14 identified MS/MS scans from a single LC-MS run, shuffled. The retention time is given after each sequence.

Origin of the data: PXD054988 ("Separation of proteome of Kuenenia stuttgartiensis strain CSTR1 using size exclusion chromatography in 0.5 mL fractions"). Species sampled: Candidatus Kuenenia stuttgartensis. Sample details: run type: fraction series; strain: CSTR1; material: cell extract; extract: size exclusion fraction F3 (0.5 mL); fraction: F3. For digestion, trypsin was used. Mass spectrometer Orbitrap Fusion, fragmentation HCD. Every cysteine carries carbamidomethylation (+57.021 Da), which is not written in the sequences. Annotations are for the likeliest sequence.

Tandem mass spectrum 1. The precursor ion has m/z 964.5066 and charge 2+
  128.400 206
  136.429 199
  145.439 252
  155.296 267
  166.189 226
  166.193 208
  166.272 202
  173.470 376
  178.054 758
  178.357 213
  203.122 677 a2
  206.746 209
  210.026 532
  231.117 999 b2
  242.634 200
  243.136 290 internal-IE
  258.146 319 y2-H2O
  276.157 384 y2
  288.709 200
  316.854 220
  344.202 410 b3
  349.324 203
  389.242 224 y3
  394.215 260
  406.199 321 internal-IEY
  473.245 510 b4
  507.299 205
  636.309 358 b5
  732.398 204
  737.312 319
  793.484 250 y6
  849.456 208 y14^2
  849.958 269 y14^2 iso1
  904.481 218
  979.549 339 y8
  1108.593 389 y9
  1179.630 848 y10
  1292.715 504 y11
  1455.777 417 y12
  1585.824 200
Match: MVIEYLAEADKYLIEK, probability 99%
Recorded at 31.9 min

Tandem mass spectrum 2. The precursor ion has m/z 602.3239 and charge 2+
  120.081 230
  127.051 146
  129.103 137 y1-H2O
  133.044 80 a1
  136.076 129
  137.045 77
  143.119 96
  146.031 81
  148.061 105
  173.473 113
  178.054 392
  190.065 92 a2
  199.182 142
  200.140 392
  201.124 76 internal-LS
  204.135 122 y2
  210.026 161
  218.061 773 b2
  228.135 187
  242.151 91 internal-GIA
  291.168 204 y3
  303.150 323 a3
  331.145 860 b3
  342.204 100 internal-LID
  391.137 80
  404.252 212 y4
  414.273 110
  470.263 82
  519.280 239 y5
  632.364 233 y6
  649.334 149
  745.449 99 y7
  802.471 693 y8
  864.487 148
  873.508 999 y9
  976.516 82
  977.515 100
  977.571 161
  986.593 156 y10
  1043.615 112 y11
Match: CGIAGLIDLSGK, probability 99%
Recorded at 28.8 min

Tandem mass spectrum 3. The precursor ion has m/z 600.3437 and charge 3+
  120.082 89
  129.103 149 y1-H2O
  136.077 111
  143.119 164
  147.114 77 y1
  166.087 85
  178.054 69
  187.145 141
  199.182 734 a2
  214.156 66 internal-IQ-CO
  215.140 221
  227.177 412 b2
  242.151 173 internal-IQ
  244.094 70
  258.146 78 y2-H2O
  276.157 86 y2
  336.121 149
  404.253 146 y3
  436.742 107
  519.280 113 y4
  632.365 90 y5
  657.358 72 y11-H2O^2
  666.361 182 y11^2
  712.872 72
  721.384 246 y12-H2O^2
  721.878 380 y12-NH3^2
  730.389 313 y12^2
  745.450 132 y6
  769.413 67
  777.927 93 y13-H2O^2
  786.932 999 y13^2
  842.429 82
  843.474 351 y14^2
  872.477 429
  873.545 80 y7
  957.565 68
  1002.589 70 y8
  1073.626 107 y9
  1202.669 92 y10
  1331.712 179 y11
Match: ILIQEEAEKLIDKEK, probability 99%
Recorded at 25.8 min

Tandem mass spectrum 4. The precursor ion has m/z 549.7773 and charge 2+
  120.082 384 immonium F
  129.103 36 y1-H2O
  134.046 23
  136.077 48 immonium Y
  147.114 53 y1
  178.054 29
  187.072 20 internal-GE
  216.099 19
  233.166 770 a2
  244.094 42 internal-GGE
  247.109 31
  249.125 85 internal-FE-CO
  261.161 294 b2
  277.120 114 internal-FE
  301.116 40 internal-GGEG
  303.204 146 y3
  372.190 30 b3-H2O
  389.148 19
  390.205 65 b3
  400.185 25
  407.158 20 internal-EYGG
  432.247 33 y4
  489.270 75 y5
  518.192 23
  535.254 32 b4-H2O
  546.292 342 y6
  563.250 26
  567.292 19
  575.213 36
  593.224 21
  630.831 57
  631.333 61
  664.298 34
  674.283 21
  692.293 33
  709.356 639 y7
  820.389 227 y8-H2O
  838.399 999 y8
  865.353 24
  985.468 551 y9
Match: IFEYGGEGVK, probability 99%
Recorded at 20.4 min

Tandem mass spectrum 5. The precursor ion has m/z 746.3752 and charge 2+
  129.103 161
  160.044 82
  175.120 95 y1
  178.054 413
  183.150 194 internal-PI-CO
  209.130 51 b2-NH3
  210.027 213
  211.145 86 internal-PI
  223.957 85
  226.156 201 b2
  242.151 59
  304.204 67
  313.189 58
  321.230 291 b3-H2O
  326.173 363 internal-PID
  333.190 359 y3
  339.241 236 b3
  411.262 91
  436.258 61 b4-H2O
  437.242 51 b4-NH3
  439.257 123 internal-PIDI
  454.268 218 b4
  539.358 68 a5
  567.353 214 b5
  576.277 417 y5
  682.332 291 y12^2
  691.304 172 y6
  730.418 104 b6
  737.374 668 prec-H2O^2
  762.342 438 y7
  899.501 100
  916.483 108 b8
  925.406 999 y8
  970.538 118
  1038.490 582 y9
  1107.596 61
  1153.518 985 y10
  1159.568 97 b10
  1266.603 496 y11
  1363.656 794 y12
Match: KPIDIYADQDSAR, probability 99%
Recorded at 18.1 min

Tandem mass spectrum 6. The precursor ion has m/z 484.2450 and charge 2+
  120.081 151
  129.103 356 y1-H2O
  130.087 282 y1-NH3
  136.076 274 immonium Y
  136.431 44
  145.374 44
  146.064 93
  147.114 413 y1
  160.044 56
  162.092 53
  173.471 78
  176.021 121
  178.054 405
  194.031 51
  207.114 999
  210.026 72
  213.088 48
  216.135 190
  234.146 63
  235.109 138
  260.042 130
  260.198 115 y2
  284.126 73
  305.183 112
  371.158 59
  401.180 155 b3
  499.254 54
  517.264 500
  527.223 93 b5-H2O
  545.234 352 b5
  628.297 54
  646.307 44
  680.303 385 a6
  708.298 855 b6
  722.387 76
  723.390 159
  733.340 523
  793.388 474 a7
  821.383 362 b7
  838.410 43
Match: REDGSYLK, probability 98%
Recorded at 14.1 min

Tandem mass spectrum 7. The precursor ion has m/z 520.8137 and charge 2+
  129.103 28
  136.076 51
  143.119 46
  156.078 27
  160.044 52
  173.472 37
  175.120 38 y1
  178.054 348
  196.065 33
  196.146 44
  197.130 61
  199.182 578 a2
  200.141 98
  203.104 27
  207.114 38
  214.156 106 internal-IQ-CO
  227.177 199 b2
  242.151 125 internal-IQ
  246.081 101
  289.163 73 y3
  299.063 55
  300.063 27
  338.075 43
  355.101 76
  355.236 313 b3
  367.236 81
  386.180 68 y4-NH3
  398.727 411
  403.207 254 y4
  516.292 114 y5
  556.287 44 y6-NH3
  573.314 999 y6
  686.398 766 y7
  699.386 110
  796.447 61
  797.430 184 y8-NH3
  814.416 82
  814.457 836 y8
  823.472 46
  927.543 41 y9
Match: LIQIGINGGR, probability 99%
Recorded at 22.0 min

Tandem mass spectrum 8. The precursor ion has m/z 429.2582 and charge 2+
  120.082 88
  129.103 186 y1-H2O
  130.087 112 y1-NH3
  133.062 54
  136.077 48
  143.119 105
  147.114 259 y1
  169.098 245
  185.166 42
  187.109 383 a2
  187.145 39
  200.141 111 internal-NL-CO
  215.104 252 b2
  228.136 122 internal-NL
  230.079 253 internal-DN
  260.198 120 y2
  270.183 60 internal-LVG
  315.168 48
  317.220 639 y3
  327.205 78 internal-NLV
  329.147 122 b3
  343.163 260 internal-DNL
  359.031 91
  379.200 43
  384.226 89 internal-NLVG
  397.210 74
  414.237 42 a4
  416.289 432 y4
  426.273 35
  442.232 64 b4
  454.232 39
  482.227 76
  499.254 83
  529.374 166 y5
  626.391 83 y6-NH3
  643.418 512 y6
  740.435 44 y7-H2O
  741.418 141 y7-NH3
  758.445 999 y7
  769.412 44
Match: VDNLVGLK, probability 99%
Recorded at 19.9 min

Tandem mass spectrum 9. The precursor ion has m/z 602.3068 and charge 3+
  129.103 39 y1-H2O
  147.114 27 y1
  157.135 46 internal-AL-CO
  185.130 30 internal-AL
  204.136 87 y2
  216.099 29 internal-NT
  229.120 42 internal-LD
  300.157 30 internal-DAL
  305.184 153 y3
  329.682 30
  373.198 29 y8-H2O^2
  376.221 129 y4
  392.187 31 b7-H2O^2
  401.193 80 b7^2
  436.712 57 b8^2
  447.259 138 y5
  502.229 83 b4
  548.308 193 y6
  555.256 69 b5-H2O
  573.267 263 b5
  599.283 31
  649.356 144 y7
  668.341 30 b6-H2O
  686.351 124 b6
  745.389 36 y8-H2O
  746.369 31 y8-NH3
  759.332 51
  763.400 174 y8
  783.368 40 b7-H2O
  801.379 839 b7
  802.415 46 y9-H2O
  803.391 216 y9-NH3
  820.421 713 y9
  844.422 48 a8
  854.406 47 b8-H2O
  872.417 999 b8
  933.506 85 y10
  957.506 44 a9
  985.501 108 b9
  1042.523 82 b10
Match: ERTDALDALGNTTAATGK, probability 99%
Recorded at 20.5 min

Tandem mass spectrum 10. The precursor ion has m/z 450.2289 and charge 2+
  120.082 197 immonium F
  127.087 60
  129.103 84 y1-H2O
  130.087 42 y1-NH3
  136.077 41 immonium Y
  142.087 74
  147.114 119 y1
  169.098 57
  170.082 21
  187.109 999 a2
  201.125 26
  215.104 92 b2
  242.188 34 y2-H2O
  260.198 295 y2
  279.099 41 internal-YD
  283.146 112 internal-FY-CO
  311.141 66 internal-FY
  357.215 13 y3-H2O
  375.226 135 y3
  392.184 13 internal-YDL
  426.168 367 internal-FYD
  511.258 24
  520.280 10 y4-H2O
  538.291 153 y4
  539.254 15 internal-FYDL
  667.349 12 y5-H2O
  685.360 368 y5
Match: DVFYDLK, probability 99%
Recorded at 24.7 min

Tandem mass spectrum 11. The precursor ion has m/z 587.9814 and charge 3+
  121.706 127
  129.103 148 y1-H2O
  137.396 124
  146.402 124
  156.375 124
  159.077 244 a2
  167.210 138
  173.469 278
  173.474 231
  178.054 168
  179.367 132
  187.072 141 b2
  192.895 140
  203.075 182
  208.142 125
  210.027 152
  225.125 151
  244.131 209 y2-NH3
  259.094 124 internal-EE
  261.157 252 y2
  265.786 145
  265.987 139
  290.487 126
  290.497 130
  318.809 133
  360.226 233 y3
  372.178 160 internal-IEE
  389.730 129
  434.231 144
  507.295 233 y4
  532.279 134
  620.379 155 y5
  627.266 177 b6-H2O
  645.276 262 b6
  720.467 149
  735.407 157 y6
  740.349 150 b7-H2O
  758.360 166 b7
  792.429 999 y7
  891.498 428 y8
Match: DASIEELLVGDLFVNK, probability 99%
Recorded at 38.7 min

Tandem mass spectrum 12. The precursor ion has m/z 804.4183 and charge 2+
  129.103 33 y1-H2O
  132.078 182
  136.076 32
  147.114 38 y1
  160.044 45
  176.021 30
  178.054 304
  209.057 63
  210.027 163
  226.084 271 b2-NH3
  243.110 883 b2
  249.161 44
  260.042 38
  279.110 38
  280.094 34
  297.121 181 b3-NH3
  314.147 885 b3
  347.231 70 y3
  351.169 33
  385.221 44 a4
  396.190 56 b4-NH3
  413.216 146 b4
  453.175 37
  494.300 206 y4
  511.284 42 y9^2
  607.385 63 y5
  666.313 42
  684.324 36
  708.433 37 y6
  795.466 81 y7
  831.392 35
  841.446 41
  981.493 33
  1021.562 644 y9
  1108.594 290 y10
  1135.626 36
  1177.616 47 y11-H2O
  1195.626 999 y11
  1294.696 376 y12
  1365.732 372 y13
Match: NQAVSSPESTIFSIK, probability 99%
Recorded at 25.5 min

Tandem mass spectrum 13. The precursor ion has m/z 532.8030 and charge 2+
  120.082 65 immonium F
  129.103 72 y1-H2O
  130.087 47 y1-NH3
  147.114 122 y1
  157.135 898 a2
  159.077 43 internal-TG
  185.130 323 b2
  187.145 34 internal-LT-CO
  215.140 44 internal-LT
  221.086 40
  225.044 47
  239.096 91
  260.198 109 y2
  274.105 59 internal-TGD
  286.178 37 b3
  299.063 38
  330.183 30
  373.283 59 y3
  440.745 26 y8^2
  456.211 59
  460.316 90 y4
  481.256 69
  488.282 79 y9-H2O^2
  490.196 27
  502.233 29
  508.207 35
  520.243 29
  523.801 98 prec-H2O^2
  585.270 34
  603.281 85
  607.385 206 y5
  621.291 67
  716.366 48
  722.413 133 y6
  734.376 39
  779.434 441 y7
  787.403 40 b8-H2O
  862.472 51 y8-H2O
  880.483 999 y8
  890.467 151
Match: ALTGDFSLLK, probability 99%
Recorded at 26.9 min

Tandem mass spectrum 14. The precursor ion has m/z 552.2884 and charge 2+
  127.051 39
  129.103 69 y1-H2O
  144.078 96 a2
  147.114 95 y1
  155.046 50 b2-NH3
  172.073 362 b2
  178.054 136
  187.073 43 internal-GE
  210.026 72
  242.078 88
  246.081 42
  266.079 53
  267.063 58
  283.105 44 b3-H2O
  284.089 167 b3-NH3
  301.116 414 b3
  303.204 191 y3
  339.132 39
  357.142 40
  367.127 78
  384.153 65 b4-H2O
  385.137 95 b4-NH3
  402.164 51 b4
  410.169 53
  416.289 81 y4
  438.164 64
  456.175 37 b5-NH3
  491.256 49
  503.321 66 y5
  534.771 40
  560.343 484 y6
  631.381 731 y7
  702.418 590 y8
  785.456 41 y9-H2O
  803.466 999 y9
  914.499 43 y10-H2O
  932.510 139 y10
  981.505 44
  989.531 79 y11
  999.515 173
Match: NGETAAGSIGVK, probability 99%
Recorded at 15.5 min